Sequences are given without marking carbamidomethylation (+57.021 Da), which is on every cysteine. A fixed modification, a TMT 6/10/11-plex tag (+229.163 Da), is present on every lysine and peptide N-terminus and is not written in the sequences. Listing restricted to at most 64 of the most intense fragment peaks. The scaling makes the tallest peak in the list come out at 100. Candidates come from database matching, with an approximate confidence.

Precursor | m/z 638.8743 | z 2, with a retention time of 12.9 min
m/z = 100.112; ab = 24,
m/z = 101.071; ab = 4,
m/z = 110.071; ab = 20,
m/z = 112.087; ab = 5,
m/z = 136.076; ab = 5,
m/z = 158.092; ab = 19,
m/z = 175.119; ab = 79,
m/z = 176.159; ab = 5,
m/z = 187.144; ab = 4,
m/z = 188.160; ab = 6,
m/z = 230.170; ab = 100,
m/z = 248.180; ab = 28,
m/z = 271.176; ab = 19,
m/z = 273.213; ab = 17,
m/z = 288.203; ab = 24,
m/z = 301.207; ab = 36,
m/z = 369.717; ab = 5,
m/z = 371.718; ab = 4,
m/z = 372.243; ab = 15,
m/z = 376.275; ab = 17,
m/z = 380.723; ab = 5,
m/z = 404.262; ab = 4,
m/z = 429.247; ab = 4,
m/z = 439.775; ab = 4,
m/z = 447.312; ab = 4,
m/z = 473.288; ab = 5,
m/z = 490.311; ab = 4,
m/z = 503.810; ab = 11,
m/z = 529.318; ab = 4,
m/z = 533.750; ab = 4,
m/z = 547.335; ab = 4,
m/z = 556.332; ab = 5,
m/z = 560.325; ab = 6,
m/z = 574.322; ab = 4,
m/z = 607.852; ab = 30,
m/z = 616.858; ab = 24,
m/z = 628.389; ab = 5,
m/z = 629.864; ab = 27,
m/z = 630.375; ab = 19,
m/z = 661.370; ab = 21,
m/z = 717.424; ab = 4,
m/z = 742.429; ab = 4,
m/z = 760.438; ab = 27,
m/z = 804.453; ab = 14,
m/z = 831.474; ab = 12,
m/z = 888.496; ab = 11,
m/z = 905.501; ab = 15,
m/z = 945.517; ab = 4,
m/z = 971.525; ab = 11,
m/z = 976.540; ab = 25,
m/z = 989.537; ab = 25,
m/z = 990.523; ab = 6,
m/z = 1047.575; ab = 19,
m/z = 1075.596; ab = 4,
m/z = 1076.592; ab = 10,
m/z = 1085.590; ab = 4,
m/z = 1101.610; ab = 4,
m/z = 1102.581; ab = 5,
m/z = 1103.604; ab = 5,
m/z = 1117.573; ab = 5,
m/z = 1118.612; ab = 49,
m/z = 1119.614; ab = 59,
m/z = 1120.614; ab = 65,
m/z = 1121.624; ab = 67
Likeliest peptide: AATSTVAGTIR
Match probability: 99%
PTMs: only the fixed ones
Elemental formula: C51[13C]4H98N15[15N]O18
Monoisotopic mass: 1275.7350 Da
Matched intensity: 49%
Cleavages seen: 10 of 10
Observed mass: 1275.734 Da
Order taken from the database: none
Peak assignments: intact tag 230.170 | y1 175.119 | b1 301.207 | b6 760.438 | p-H2O^2 629.864 | y10 976.540 | b9 989.537 | y2 288.203 | b5 661.370 | y1-NH3 158.092 | y2-NH3 271.176 | a1 273.213 | b2 372.243 | y9 905.501 | y8 804.453 | b7 831.474 | b8 888.496 | b9-H2O 971.525 | b4 560.325 | b3 473.288 | immonium R-NH3 112.087 | y4-NH3 429.247 | b6-H2O 742.429 | y7 717.424

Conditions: The sample analysed here came from Qipengyuania flava. Enzyme: trypsin. The mass spectrometer used was Q Exactive Plus, with HCD as the fragmentation method.